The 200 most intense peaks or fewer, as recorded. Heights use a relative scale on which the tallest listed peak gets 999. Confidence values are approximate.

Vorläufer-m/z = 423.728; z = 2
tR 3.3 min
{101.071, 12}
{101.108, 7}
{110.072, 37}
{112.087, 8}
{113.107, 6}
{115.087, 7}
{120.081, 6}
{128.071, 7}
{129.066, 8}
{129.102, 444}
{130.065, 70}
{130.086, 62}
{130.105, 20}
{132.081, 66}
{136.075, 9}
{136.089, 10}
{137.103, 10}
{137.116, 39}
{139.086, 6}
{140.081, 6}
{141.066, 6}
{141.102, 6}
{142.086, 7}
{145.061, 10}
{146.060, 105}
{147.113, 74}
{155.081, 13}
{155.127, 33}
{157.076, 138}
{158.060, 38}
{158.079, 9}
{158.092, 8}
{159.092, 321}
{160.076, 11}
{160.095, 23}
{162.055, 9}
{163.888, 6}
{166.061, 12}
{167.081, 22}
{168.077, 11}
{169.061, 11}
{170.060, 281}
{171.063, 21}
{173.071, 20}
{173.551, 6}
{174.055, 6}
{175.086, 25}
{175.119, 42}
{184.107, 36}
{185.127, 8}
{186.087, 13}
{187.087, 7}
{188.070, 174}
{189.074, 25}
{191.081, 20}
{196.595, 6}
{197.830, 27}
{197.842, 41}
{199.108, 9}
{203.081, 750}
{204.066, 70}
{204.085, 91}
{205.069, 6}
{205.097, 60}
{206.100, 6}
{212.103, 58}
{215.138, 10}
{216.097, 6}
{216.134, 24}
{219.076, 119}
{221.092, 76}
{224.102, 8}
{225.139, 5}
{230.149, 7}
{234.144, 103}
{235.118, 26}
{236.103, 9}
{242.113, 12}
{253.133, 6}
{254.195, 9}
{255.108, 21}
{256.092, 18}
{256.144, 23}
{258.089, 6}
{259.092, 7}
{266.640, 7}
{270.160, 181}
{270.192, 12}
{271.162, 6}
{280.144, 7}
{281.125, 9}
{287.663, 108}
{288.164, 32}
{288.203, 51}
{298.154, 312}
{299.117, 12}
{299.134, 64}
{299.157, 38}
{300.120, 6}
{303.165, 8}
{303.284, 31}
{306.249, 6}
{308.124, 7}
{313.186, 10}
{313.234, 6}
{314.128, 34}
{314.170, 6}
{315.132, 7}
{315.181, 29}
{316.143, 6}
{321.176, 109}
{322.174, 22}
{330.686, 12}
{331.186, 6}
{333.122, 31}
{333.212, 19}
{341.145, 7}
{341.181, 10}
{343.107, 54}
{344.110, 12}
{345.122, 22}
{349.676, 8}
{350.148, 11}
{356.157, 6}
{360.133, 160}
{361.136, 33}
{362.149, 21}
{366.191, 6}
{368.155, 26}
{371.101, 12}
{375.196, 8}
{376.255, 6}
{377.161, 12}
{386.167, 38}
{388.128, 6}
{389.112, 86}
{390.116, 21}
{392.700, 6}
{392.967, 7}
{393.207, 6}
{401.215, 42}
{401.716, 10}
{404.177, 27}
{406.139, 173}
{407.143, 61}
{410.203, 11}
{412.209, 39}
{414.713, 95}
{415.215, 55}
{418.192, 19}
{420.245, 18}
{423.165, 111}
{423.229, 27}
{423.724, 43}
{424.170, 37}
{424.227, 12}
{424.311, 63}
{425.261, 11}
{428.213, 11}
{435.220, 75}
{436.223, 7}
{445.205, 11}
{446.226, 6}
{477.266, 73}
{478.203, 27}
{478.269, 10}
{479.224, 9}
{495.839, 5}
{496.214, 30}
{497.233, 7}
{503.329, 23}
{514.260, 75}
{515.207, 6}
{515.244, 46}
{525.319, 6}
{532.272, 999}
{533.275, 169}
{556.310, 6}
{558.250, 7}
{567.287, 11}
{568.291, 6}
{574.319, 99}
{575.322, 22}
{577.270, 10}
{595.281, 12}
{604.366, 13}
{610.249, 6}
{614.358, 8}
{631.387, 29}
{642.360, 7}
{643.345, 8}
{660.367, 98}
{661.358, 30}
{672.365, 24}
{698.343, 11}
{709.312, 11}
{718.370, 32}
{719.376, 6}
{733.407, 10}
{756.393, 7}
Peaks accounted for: 147.113 -> y1 | 234.144 -> y2 | 321.176 -> y3 | 435.220 -> y4 | 532.272 -> y5 | 266.640 -> y5++ | 660.367 -> y6 | 330.686 -> y6++ | 315.181 -> b2 | 129.102 -> y1-H2O | 130.086 -> y1-NH3 | 216.134 -> y2-H2O | 303.165 -> y3-H2O | 418.192 -> y4-NH3 | 514.260 -> y5-H2O | 515.244 -> y5-NH3 | 642.360 -> y6-H2O | 643.345 -> y6-NH3 | 322.174 -> y6-NH3++ | 298.154 -> b2-NH3 | 423.724 -> precursor++ | 281.125 -> PNS-H2O internal | 299.134 -> PNS internal | 386.167 -> PNSS internal | 101.108 -> imm(K) | 159.092 -> imm(W) | 130.105 -> y1-H2O M+1 | 160.095 -> imm(W) M+1 | 299.157 -> b2-NH3 M+1 | 331.186 -> y6++ M+1 | 424.227 -> precursor++ M+1 | 436.223 -> y4 M+1 | 533.275 -> y5 M+1
Top candidate: WKPNSSK, 0.99
Mods: none
Calculated monoisotopic mass: 845.4396 Da
Protein match: Cell division cycle-associated protein 3 (CDCA3, Q99618)
Organism: Homo sapiens
Order not fixed by the main ion series: none

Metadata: Species sampled: Homo sapiens. Conditions of this sample: strain: HEK293; material: cells; extract: total proteome; method: SILAC labelling; fraction: 08. Enzymatic digestion was performed using trypsin. Fragmented using HCD.